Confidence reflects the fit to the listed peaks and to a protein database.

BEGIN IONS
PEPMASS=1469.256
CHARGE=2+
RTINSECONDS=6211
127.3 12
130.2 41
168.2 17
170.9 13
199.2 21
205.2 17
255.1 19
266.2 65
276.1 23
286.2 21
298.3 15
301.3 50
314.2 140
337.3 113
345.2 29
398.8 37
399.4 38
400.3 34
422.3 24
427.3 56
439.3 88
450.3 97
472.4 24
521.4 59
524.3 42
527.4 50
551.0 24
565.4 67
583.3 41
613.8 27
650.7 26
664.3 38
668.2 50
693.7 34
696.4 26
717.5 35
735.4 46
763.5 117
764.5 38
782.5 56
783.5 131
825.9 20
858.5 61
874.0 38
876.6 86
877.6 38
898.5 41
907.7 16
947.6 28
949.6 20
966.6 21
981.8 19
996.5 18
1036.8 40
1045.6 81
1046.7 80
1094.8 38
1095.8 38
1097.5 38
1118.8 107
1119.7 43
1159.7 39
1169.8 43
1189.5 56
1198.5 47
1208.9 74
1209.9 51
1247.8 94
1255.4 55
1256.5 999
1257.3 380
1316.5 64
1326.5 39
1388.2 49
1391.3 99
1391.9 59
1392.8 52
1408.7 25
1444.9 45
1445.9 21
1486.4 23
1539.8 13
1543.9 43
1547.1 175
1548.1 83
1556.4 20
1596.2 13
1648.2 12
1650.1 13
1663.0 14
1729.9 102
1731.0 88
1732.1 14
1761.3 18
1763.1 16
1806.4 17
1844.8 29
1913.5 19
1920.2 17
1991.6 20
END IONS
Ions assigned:
- 276.1: y2
- 439.3: y3
- 696.4: y6
- 783.5: y7
- 898.5: y8
- 1045.6: y9
- 1444.9: y14
- 1729.9: y17
- 1256.5: y25^2
- 199.2: b2
- 314.2: b3
- 427.3: b4
- 524.3: b5
- 763.5: b8
- 876.6: b9
- 947.6: b10
- 1094.8: b11
- 1392.8: b14
- 422.3: y3-17
- 521.4: y4-17
- 858.5: b9-18
- 286.2: a3
- 399.4: a4
- 764.5: b8 iso1
- 877.6: b9 iso1
- 1445.9: y14 iso1
- 1731.0: y17 iso1
Top candidate: VVDLPPAAIAFNPSTGAGTIFDSGTVYTR (0.99)
Modifications: none
Elemental formula: C133H205N33O42
Matched intensity: 43%
Bond coverage: 17 of 28
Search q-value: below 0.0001
Measured neutral mass: 2936.497 Da

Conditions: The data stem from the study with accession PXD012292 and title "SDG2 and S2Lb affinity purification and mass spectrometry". Sample from Arabidopsis thaliana. Conditions of this sample: material: seedlings; time: 10 days old. Peptides were produced with trypsin as the protease. Recorded on Orbitrap Fusion. Fragment tolerance: 0.5 m/z.